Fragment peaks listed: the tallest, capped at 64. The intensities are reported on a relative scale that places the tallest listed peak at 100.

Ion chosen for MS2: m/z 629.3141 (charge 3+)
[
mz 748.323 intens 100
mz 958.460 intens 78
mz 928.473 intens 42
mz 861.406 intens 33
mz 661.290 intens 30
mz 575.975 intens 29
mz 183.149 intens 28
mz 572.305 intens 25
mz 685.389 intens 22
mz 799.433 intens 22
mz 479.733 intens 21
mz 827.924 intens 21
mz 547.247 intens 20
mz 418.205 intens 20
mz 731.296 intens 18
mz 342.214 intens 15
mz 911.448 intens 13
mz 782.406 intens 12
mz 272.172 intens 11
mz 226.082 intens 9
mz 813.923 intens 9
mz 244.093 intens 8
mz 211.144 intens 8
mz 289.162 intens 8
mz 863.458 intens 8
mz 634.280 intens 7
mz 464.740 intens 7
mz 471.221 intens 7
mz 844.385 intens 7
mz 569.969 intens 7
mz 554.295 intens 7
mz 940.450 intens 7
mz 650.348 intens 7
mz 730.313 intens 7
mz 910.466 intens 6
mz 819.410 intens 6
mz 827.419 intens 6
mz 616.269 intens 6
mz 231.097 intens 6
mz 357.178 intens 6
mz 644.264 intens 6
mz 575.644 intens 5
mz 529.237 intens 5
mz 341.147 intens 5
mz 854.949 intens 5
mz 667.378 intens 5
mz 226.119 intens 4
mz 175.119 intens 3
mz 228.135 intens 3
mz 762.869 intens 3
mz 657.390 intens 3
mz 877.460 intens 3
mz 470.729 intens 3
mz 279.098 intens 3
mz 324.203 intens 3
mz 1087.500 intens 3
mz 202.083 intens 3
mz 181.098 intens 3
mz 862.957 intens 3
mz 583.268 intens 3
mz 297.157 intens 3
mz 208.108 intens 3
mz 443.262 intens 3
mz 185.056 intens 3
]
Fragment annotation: 183.149 [internal PL-CO], 202.083 [internal SN], 211.144 [internal PL], 226.082 [internal NE-H2O], 226.119 [b2-NH3], 228.135 [internal LN], 231.097 [internal TE], 244.093 [internal NE], 289.162 [y2], 324.203 [b3-H2O], 341.147 [internal NEP], 342.214 [b3], 357.178 [internal ELN], 418.205 [y3], 443.262 [b4], 464.740 [b8^2], 470.729 [y8-H2O^2], 471.221 [y8-NH3^2], 479.733 [y8^2], 529.237 [y4-H2O], 547.247 [y4], 554.295 [b5-H2O], 572.305 [b5], 644.264 [y5-NH3], 657.390 [a6], 661.290 [y5], 667.378 [b6-H2O], 685.389 [b6], 730.313 [y6-H2O], 731.296 [y6-NH3], 748.323 [y6], 782.406 [b7-NH3], 799.433 [b7], 844.385 [y7-NH3], 861.406 [y7], 910.466 [b8-H2O], 911.448 [b8-NH3], 928.473 [b8], 940.450 [y8-H2O], 958.460 [y8], 1087.500 [y9]
Peptide: KNVTELNEPLSNEERN [0.99]
Chemical formula: C77H128N24O31; Error: +1.4 ppm; Explained intensity: 80%; Backbone bonds with an ion: 12 of 15; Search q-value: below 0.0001; Source protein: 14-3-3 protein gamma (Ywhag, P61982); Residues: 28-43; Taxon: Mus musculus; Neutral mass: 1884.920 Da

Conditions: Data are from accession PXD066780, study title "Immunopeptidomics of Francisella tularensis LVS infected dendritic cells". The samples were not digested with a protease. Data acquired on Q Exactive.